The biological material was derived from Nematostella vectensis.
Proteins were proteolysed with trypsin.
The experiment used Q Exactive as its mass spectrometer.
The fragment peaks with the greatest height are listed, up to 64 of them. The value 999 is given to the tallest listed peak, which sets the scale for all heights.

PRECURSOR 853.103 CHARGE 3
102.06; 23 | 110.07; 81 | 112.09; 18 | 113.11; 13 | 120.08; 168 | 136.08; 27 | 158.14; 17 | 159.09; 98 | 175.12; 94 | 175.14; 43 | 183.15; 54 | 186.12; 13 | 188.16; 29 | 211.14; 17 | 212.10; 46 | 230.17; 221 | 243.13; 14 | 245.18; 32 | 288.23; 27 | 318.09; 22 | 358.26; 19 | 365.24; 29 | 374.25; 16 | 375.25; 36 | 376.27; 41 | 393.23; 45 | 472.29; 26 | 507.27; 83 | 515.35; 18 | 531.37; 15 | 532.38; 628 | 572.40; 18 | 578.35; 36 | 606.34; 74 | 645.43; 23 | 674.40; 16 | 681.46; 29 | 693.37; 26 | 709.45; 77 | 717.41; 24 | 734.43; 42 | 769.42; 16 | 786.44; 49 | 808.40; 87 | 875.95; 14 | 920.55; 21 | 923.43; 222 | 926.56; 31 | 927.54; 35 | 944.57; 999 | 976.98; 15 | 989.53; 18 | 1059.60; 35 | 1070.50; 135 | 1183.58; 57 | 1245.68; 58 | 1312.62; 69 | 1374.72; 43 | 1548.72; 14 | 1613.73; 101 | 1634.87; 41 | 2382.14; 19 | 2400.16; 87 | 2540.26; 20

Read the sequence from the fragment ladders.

The precursor has m/z 853.103 and charge 3+, which gives a neutral mass of 2556.287 Da.

Starting from water plus a proton (19.018), the y series reads from the C-terminus:
y1 175.12: +156.10 = R
y2 532.38: +357.26 = K(+229.16)
y4 734.43: +202.05 = tentatively D + S, order unknown
y6 944.57: +210.14 = tentatively L/I + P, order unknown
y7 1059.60: +115.03 = D
y8 1245.68: +186.08 = W
y9 1374.72: +129.04 = E
y11 1634.87: +260.15 = tentatively F + L/I, order unknown
Final y -> MH+: 922.42 = an unread stretch

The b-ion series, read from the N-terminus, with a start of 1.007 (one proton):
b1 393.23: +392.22 = Y with the terminal +229.16
b2 507.27: +114.04 = N
b3 606.34: +99.07 = V
b4 693.37: +87.03 = S
b5 808.40: +115.03 = D
b6 923.43: +115.03 = D
b7 1070.50: +147.07 = F
b8 1183.58: +113.08 = L/I
b9 1312.62: +129.04 = E
b11 1613.73: +301.11 = tentatively D + W, order unknown

Combined: (+229.16)-YNVSDDFLEWD<gap 210.14><gap 202.05>K(+229.16)R. These steps give only the mass of each gap. Read L as L or I.

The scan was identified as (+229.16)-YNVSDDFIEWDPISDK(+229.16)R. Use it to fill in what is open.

The gap of 210.14 is PI, calculated 210.137.
The gap of 202.05 is SD, calculated 202.059.
Its calculated mass is 2556.290 Da, and the precursor gives 2556.287.

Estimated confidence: very strong, 99%
Ion assignments:
imm. E: 102.06
imm. R-17: 112.09
imm. F: 120.08
imm. Y: 136.08
imm. W: 159.09
y1: 175.12
PI-28 internal: 183.15
PI internal: 211.14
tag ion: 230.17
IE internal: 243.13
SDD internal: 318.09
a1: 365.24
b1: 393.23
b2: 507.27
y2-17: 515.35
y2: 532.38
a3: 578.35
b3: 606.34
b4: 693.37
y4-17: 717.41
y4: 734.43
b5: 808.40
b6: 923.43
y6-18: 926.56
y6-17: 927.54
y6: 944.57
y7: 1059.60
b7: 1070.50
b8: 1183.58
y8: 1245.68
b9: 1312.62
y9: 1374.72
b11: 1613.73
y11: 1634.87